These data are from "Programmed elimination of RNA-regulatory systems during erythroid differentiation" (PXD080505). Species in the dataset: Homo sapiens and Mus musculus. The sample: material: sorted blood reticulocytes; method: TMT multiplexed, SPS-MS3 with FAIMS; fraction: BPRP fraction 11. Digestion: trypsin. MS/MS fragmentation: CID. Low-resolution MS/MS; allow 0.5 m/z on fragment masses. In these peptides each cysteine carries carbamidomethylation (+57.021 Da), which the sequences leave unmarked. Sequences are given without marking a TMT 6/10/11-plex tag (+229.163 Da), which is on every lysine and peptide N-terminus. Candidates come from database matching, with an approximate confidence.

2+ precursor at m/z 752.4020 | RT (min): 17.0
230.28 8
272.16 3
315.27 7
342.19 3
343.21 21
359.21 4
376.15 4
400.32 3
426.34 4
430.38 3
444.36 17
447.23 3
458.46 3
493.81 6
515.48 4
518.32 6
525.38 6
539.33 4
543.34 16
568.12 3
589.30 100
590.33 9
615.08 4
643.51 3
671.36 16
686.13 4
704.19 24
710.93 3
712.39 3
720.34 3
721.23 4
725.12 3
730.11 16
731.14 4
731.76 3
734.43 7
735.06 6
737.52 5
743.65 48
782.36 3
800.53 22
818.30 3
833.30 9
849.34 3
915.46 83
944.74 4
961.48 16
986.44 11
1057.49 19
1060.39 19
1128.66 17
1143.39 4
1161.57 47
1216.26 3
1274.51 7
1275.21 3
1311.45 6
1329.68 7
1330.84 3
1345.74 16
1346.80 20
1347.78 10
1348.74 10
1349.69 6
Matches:
* LTVQEDAAASNR (99%)
Chemical formula: C59[13C]4H107N18[15N]O23
Intensity explained: 75%
Bond coverage: 10 of 11
From protein: Glutathione S-transferase C-terminal domain-containing protein (Gstcd, Q5RL51)
Residues: 247-258
Species: Mus musculus
Precursor neutral mass: 1502.789 Da
Order taken from the database: S10-N11
Assignments:
m/z 376.15: y(3)
m/z 447.23: y(4)
m/z 518.32: y(5)
m/z 589.30: y(6)
m/z 704.19: y(7)
m/z 833.30: y(8)
m/z 961.48: y(9)
m/z 1060.39: y(10)
m/z 1161.57: y(11)
m/z 343.21: b(1)
m/z 444.36: b(2)
m/z 543.34: b(3)
m/z 671.36: b(4)
m/z 800.53: b(5)
m/z 915.46: b(6)
m/z 986.44: b(7)
m/z 1057.49: b(8)
m/z 1128.66: b(9)
m/z 1329.68: b(11)
m/z 272.16: y(2)-NH3
m/z 359.21: y(3)-NH3
m/z 1143.39: y(11)-H2O
m/z 426.34: b(2)-H2O
m/z 525.38: b(3)-H2O
m/z 782.36: b(5)-H2O
m/z 315.27: a(1)
m/z 515.48: a(3)
m/z 643.51: a(4)
m/z 743.65: precursor-H2O++
m/z 590.33: y(6) iso1
m/z 1330.84: b(11) iso1